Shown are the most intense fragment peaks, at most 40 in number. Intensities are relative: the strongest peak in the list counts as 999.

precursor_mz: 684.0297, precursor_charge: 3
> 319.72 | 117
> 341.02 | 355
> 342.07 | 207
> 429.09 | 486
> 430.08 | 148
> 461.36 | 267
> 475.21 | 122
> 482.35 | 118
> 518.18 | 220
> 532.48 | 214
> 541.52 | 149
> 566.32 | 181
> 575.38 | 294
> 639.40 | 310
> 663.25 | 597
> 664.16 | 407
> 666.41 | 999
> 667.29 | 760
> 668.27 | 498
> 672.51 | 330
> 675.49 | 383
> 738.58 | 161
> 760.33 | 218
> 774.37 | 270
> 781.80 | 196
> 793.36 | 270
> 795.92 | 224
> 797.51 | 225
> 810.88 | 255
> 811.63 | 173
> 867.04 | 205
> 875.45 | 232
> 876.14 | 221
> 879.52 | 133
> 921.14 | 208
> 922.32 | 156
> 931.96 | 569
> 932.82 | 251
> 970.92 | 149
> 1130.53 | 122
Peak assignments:
461.36 → y4
774.37 → y7 +AEI
518.18 → y9(2+) +LM[Oxidation]
575.38 → y10(2+) +D
810.88 → y14(2+)
875.45 → y15(2+) +E
931.96 → y16(2+) +L
566.32 → y10-H2O(2+)
760.33 → y13(2+) or a7
Top candidate: TSLETQKLDLM[Oxidation]AEISNLK (very high)
Modifications: oxidation on M11 | Error: +0.4 ppm | Matched intensity: 22% | Bond coverage: 7 of 17 | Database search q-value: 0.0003 | Source protein: Liprin-beta-1 (PPFIBP1, Q86W92) | Location: 163-180 | Protein's organism: Homo sapiens | Neutral mass: 2049.067 Da | Stretches of unproven order: T1-S2, T5-L8, L10-M11, A12-I14, S15-K18

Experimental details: The sample was obtained from Homo sapiens. Proteins were digested with trypsin. MS2 resolution: low (0.5 m/z tolerance).